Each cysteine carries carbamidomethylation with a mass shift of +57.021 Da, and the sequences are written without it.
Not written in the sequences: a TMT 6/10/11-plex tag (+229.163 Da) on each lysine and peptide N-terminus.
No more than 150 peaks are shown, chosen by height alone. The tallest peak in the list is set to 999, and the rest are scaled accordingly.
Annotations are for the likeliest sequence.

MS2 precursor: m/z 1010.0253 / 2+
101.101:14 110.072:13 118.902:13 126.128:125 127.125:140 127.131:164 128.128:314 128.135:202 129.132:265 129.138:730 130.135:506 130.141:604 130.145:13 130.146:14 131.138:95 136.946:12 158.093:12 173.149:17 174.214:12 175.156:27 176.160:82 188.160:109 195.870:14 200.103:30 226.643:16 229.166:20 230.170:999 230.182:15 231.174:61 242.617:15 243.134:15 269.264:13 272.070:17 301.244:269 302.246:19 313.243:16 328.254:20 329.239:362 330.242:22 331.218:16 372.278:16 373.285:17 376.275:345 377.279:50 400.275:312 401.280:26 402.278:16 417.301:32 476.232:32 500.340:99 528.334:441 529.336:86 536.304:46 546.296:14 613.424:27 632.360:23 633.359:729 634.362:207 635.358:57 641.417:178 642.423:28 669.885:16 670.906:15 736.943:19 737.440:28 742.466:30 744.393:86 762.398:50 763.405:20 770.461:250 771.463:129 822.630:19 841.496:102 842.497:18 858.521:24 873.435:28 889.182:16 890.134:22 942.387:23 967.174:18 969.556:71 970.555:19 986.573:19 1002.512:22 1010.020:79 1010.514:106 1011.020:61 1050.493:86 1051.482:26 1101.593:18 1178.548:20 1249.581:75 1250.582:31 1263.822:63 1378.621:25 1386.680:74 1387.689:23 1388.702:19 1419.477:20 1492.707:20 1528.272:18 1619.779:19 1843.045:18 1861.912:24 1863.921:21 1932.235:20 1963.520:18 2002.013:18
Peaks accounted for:
230.170	tag ion
129.138	tag reporter
633.359	y3
130.141	tag reporter
130.135	tag reporter
528.334	b3
329.239	b1
376.275	y1
128.128	tag reporter
400.275	b2
301.244	a1
129.132	tag reporter
770.461	b5
634.362	y3 M+1
128.135	tag reporter
641.417	b4
127.131	tag reporter
127.125	tag reporter
771.463	b5 M+1
126.128	tag reporter
1010.514	precursor^2+ M+1
841.496	b6
500.340	a3
131.138	tag reporter
744.393	y4-H2O
1050.493	y6
529.336	b3 M+1
1010.020	precursor^2+
1249.581	y8
1386.680	b10
969.556	b7
1011.020	precursor^2+ M+2
231.174	tag ion M+1
762.398	y4
377.279	y1 M+1
536.304	y2
1250.582	y8 M+1
200.103	int(AQ)
742.466	a5
873.435	y5-NH3
642.423	b4 M+1
613.424	a4
401.280	b2 M+1
1378.621	y9
1387.689	b10 M+1
330.242	b1 M+1
763.405	y4 M+1
1178.548	y7
970.555	b7 M+1
1619.779	y11
1388.702	b10 M+2
302.246	a1 M+1
842.497	b6 M+1
372.278	a2
243.134	int(LE)
130.146	tag reporter
130.145	tag reporter
Best candidate: VAQLEAQCQEPCK
Est. probability: 0.99
Modifications: only the fixed ones
Molecular formula: C79[13C]8H145N21[15N]2O27S2
Share of listed intensity explained: 88%
Cleavages seen: 11 of 12
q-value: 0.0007
From protein: Fibrinogen gamma chain (Fgg, Q8VCM7)
Organism: Mus musculus
Precursor neutral mass: 2018.036 Da

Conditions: Derived from Mus musculus. Conditions of this sample: strain: C57BL/6 background; material: tibialis anterior muscle; health: mixed: healthy and Duchenne muscular dystrophy models; multiplexed genotypes: wild type, mdx, mdx52 (3 mice each); fraction: IEF fraction 55. Enzymatic digestion was performed using trypsin. Spectra from Q Exactive, fragmentation method HCD.